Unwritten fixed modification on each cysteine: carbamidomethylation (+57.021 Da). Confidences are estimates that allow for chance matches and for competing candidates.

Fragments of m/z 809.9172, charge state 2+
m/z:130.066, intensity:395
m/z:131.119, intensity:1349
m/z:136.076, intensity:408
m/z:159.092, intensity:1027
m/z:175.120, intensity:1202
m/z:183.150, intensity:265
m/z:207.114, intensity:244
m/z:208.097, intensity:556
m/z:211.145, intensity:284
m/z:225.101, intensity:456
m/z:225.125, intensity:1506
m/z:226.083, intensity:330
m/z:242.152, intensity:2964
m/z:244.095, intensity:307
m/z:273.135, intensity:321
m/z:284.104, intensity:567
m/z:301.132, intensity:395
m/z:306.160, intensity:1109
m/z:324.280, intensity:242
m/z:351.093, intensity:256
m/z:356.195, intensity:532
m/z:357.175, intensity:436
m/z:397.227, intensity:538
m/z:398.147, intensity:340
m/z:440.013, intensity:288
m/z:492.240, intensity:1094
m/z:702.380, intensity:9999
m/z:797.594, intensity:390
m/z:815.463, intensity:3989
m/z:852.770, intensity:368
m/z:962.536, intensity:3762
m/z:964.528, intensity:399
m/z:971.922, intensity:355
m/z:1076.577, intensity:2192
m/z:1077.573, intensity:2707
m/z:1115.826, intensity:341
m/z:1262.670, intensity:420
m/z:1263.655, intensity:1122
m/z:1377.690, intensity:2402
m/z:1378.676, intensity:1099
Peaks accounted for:
- y1+ +R, 175.120
- y2+ +M, 306.160
- y3+ +W, 492.240
- y5+ +PL, 702.380
- y6+ +L, 815.463
- y7+ +F, 962.536
- y8+ +N, 1076.577
- y9+ +W, 1262.670
- y10+ +N[Deamidated], 1377.690
- b2+ +LQ, 242.152
- b3+ +N[Deamidated], 357.175
- b2-NH3+, 225.125
- int LP-CO, 183.150
- int LP, 211.145
- int QN[Deamidated], 244.095
- int WN-CO, 273.135
- int WN, 301.132
- int PLW, 397.227
- immonium W, 159.092
- y8+ isotope, 1077.573
Rank 1: LQN[Deamidated]WNFLPLWMR (tentative); alternatively LQNWN[Deamidated]FLPLWMR (tentative)
Positional isomers that this scan does not fully resolve.
Protein match: Sodium-dependent phosphate transport protein 2B (SLC34A2, O95436); Measured neutral mass: 1617.820 Da

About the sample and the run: Organism: Homo sapiens. The sample was digested using trypsin. The experiment used HCD for fragmentation.